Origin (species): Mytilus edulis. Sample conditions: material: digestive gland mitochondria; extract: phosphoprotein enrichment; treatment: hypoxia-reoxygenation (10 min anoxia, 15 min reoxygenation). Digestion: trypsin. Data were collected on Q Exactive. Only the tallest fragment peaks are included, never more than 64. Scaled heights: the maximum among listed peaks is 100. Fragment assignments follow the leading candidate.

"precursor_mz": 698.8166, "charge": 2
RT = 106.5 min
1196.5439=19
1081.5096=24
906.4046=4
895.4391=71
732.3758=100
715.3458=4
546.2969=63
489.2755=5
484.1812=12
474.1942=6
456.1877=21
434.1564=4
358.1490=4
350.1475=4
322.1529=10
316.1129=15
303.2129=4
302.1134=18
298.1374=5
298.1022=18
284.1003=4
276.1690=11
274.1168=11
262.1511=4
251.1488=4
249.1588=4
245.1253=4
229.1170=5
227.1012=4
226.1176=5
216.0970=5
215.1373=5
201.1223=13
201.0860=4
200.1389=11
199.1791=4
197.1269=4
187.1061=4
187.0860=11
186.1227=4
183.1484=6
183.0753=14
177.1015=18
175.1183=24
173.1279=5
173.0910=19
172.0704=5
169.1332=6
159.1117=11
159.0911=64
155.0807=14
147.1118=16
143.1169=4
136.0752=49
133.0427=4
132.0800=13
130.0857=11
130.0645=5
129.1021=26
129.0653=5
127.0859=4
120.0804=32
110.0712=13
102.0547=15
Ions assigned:
* 175.12 = y1 +R
* 262.15 = y2 +S
* 489.28 = y4 +NI
* 546.30 = y5 +G
* 732.38 = y6 +W
* 895.44 = y7 +Y
* 1081.51 = y8 +W
* 1196.54 = y9 +D
* 201.09 = b2 +EA
* 316.11 = b3 +D
* 245.13 = y2-NH3
* 715.35 = y6-NH3
* 183.08 = b2-H2O
* 298.10 = b3-H2O
* 484.18 = b4-H2O
* 102.05 = a1
* 173.09 = a2
* 172.07 = int(GN)
* 173.13 = int(IS-CO)
* 201.12 = int(IS)
* 274.12 = int(DW-CO)
* 302.11 = int(DW)
* 322.15 = int(WY-CO)
* 350.15 = int(WY)
* 358.15 = int(WGN)
* 136.08 = immonium Y
* 159.09 = immonium W
Proposed peptide: EADWYWGNISR
Assignment confidence: 99%
Lower-ranked matches: nothing close
Explained intensity: 66% | Bonds covered: 8 of 10 | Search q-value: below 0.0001 | Protein: PIK3R1_2_3 (MEDL_24458, A0A8S3S046) | Location: 2286-2296 | Organism: Mytilus edulis | Precursor neutral mass: 1395.619 Da | Order taken from the database: E1-A2, N8-I9